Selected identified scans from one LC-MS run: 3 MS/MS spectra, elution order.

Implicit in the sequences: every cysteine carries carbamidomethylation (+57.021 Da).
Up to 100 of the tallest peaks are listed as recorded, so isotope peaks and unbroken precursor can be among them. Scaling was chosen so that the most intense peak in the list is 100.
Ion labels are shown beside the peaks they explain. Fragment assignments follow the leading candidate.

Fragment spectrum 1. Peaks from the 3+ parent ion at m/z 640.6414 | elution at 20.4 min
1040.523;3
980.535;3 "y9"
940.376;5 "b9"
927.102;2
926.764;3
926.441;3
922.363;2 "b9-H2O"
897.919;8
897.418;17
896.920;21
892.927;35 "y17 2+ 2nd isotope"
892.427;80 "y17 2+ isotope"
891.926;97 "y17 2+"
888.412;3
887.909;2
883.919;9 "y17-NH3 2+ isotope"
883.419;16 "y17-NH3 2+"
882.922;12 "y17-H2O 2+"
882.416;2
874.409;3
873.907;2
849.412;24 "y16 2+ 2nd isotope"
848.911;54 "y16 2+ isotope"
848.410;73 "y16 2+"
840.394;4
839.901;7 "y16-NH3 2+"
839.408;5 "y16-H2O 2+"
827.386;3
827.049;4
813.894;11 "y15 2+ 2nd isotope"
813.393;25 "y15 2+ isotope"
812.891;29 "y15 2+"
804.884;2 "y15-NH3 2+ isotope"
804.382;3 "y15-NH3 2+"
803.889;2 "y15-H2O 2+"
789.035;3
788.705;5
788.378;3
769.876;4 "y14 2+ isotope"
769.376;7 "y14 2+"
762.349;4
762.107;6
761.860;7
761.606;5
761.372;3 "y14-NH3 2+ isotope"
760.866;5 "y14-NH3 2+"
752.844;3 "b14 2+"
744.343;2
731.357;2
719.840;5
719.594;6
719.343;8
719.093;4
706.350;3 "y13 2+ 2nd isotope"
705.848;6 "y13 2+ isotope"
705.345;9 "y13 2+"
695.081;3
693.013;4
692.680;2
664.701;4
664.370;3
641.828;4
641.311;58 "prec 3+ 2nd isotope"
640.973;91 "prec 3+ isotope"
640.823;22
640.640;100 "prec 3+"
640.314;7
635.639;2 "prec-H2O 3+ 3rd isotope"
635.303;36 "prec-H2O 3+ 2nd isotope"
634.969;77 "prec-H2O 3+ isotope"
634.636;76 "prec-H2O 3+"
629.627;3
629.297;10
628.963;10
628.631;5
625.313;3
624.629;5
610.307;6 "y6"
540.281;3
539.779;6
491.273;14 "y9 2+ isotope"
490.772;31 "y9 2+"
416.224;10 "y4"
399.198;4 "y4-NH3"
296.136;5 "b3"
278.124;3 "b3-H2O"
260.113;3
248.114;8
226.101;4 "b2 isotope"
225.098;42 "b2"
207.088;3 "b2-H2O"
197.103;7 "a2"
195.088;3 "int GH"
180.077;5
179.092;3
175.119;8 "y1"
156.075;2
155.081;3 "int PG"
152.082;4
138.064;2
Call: HSASQEGQDTIRGHPGSR (confidence 0.99)

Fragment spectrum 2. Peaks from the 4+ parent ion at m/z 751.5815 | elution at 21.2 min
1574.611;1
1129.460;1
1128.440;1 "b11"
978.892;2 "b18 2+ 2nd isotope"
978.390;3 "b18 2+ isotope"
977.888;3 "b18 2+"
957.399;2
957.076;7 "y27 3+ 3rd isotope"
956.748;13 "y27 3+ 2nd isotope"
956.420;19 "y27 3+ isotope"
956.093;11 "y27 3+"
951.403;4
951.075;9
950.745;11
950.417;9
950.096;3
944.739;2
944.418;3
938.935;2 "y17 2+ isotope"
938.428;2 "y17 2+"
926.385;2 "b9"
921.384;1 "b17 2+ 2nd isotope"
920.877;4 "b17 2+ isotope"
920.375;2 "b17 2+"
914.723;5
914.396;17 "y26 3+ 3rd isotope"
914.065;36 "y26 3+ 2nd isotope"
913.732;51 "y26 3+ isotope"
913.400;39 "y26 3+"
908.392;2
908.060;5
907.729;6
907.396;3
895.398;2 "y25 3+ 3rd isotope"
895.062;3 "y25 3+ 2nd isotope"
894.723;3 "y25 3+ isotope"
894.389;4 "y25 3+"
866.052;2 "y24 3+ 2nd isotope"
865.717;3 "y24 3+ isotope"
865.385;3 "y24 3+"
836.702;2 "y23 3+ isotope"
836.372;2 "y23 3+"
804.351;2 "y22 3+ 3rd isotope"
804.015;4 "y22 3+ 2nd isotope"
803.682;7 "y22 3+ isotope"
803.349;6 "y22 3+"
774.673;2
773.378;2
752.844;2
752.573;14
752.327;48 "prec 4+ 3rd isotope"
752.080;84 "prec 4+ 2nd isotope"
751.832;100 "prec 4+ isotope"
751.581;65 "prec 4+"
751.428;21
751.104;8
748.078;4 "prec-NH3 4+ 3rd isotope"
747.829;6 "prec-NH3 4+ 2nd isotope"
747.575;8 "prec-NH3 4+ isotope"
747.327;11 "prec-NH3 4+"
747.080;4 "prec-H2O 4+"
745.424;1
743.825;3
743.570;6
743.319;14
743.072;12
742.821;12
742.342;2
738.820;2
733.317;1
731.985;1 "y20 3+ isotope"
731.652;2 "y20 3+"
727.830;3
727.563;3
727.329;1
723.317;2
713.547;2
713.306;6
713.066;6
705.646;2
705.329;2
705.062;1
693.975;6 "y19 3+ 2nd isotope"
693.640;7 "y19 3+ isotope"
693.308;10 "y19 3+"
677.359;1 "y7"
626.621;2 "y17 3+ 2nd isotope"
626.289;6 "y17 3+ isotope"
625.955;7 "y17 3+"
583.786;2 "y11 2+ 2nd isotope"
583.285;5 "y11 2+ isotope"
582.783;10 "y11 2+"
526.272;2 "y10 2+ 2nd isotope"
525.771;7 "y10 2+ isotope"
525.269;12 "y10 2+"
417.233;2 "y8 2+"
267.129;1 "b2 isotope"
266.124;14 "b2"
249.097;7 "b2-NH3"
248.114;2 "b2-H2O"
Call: HQGSSVSQDSDSERHSDDSERLSGSASR (confidence 0.99)

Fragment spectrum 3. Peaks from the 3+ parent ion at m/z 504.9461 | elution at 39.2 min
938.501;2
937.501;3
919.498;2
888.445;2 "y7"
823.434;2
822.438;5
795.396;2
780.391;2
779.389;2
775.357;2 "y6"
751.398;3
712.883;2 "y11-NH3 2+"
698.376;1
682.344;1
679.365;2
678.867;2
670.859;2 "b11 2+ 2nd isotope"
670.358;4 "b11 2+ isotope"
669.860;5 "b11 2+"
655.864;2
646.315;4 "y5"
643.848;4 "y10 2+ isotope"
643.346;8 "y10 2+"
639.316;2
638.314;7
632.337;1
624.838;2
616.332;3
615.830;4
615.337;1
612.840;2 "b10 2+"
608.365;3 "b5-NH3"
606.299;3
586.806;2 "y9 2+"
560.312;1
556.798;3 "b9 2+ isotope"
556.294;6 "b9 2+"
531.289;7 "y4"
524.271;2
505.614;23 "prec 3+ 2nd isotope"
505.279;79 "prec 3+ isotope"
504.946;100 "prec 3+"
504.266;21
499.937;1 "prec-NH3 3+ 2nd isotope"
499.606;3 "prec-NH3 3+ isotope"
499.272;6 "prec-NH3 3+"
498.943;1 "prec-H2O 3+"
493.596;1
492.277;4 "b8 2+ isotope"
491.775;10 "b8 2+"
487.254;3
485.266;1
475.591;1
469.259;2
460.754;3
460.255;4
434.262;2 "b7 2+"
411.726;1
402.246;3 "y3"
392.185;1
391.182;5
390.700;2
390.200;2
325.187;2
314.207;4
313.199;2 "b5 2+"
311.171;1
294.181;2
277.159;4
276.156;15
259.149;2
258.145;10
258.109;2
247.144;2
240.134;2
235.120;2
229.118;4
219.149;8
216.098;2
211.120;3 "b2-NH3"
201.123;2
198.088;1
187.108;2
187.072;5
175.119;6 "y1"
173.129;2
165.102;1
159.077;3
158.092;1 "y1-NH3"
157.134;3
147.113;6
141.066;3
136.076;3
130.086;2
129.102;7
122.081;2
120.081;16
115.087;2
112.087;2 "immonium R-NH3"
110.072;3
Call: ARLQRLEDELNR (confidence 0.99)

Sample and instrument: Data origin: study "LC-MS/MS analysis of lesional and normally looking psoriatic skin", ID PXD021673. The sample material stems from Homo sapiens. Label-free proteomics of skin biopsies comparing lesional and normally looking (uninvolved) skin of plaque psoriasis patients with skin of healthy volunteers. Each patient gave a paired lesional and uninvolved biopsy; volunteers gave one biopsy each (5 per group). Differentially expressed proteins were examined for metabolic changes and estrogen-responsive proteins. Recorded for this sample: material: healthy skin; clinical group: healthy volunteer. The protease here was trypsin. Spectra were acquired by HCD fragmentation; the instrument was Q Exactive.